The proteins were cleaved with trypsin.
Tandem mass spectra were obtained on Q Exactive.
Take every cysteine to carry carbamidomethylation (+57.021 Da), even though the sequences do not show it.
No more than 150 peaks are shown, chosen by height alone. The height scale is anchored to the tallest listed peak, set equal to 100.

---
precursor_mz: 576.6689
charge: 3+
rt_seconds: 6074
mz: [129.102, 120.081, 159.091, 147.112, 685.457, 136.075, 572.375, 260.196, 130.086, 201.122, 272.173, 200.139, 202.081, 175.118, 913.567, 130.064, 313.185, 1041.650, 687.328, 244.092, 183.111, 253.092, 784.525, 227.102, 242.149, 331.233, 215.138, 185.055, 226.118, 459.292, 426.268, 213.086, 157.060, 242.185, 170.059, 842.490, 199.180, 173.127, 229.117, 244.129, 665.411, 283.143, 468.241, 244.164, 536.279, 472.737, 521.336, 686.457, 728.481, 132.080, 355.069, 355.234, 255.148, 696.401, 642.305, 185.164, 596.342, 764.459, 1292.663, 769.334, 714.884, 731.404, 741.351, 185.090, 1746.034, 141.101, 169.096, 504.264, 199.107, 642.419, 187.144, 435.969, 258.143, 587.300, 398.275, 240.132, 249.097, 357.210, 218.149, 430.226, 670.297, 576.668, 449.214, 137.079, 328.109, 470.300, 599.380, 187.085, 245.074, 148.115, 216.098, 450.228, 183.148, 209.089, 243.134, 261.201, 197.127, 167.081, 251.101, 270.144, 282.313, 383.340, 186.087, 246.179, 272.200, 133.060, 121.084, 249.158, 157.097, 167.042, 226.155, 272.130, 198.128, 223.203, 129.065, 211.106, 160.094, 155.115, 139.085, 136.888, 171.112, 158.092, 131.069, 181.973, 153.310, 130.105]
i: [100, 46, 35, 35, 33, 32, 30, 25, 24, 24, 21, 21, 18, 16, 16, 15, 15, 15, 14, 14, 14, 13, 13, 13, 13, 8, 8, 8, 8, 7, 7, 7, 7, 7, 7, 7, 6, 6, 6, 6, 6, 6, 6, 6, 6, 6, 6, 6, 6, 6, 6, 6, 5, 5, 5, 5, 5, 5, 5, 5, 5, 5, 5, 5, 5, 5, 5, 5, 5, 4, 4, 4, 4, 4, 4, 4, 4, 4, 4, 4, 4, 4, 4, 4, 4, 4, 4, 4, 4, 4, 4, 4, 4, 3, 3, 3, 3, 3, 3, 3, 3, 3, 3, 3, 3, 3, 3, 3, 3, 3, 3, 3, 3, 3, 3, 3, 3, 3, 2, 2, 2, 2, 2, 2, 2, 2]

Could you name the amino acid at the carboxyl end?
K, lysine.

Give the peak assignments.
147.112 y1, 260.196 y2, 331.233 y3, 459.292 y4, 572.375 y5, 685.457 y6, 784.525 y7, 913.567 y8, 521.336 y9(2+), 202.081 b2, 687.328 b6, 472.737 b8(2+), 129.102 y1-H2O, 130.086 y1-NH3, 242.185 y2-H2O, 185.055 b2-NH3, 670.297 b6-NH3, 576.668 parent(3+), 313.185 int. LQA, 355.234 int. LLQ, 357.210 int. DKI, 426.268 int. LLQA, 130.105 y1-H2O M+1, 148.115 y1 M+1, 261.201 y2 M+1, 686.457 y6 M+1

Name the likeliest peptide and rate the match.
SNEDKIKEVLLQAIK
Estimated confidence: 99%

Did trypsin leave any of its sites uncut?
2 (after K5 and K7).

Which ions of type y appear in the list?
y1, y2, y3, y4, y5, y6, y7, y8 and y9.